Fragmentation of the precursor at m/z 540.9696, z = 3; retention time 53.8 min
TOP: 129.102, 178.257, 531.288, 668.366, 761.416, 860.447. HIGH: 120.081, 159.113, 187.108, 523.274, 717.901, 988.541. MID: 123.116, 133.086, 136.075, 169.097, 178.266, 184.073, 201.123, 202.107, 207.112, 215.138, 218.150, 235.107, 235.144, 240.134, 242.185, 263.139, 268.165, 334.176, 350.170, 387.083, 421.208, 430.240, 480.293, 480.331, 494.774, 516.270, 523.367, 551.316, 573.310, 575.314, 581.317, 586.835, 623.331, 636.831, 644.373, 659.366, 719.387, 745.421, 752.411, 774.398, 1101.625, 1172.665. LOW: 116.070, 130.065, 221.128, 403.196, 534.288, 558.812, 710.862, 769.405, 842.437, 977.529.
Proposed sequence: VSVYALKDTLTSRPA, probability 0.99
Bonds covered: 12 of 14; Protein: Fibronectin (FN1, P02751); Position in protein: 1881-1895; Protein's organism: Homo sapiens; Neutral mass: 1619.887 Da
Peak identities:
668.366  y12++
761.416  y14++
860.447  y8
531.288  y5
187.108  b2
717.901  b13++
159.113  a2
988.541  y9
586.835  y11++
745.421  y7
494.774  y9++
136.075  immonium Y
430.240  y4
268.165  b3-H2O
644.373  y6
551.316  y10++
1101.625  y10
421.208  internal SVYA
235.144  internal VY-CO
334.176  internal VYA
235.107  internal YA
1172.665  y11
752.411  y14-H2O++
263.139  internal VY
242.185  internal LK
659.366  y12-H2O++
350.170  internal SVY
207.112  y4-NH3++
215.138  internal TL
169.097  b2-H2O
842.437  y8-H2O
977.529  b9

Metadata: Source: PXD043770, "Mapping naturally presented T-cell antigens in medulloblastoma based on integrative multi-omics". This one is from Homo sapiens. Recorded for this sample: material: brain tumor tissue; clinical group: medulloblastoma; extract: HLA class II immunoprecipitation (Tü39 and L243). Enzyme: none (no digestion step). MS/MS on Orbitrap Fusion Lumos, fragmentation by HCD.